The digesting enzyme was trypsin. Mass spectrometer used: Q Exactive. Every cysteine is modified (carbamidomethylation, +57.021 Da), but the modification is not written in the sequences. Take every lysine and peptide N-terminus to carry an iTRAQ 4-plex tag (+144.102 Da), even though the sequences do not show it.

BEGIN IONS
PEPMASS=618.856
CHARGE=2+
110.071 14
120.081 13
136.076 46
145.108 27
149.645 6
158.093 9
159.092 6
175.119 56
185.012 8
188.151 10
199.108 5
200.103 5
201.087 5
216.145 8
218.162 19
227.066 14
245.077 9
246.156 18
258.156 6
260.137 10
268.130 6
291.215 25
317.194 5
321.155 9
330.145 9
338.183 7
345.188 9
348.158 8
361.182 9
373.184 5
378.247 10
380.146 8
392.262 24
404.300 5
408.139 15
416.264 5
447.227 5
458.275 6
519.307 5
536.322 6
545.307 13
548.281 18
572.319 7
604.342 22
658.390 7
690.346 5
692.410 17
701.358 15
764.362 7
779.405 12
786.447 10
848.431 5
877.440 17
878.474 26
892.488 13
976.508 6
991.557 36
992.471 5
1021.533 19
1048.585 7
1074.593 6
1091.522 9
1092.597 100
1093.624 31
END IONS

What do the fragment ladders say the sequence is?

The neutral mass calculated from the precursor m/z 618.856 and charge 2+ is 1235.697 Da.

Starting from water plus a proton (19.018), the y series reads from the C-terminus:
y1 175.119: +156.101 = R
y2 338.183: +163.064 = Y
y 692.410: +354.227 = a stretch of undetermined residues
y 878.474: +186.064 = a gap consistent with W, or A + D, or E + G
y 991.557: +113.083 = L/I
From the last y ion to the whole peptide (MH+): 245.15 = T with the terminal +144.10

Series: b; read from: N-terminus; start: a proton (1.007):
b1 246.156: +245.149 = T with the terminal +144.10
b3 416.264: +170.108 = a gap consistent with A + V, or G + L/I
b4 545.307: +129.043 = E
b5 658.390: +113.083 = L/I
b6 786.447: +128.057 = Q
Step from the last b ion to MH+ less water: 432.25 = a gap consistent with C(+57.02) + K(+144.10)

Joining the ladders at b 416.264 and y 878.474: 57.03 = G
Joining the ladders at b 786.447 and y 338.183: 113.08 = L/I

The matched peptide is TLGELQLYR, calculated mass 1235.700 Da. The steps do not tell L from I, so the letters chosen there are not shown by the ladders.

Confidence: 99%
Fragment matches: 136.076 [imm(Y)] | 145.108 [intact tag] | 158.093 [y1-17] | 175.119 [y1] | 218.162 [a1] | 246.156 [b1] | 321.155 [y2-17] | 338.183 [y2] | 416.264 [b3] | 545.307 [b4] | 658.390 [b5] | 692.410 [y5] | 786.447 [b6] | 878.474 [y7] | 991.557 [y8]